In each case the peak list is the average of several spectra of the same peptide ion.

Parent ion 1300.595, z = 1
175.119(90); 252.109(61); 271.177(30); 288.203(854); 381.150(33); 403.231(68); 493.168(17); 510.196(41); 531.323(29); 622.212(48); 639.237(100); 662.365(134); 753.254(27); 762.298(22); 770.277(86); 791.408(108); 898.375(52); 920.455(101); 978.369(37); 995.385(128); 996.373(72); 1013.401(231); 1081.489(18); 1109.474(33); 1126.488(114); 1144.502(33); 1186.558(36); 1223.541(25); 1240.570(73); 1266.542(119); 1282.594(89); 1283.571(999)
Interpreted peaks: 175.12 = y1 +R | 288.20 = y2 +L | 403.23 = y3 +D | 531.32 = y4 +K | 662.37 = y5 +M | 791.41 = y6 +E | 920.46 = y7 +E | 1186.56 = y9 +HE | 252.11 = b2 +NH | 381.15 = b3 +E | 510.20 = b4 +E | 639.24 = b5 +E | 770.28 = b6 +M | 898.38 = b7 +K | 1013.40 = b8 +D | 1126.49 = b9 +L | 622.21 = b5-NH3 | 753.25 = b6-NH3 | 995.39 = b8-H2O | 996.37 = b8-NH3 | 1282.59 = p-H2O | 1283.57 = p-NH3
Top hit: NHEEEMKDLR
Confidence: near certain
Molecular formula: C52H85N17O20S; Monoisotopic mass: 1299.5877 Da; Bond coverage: 9 of 9; Protein's organism: Homo sapiens; Order taken from the database: none

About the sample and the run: organism=Homo sapiens. Ion dissociation was performed by HCD.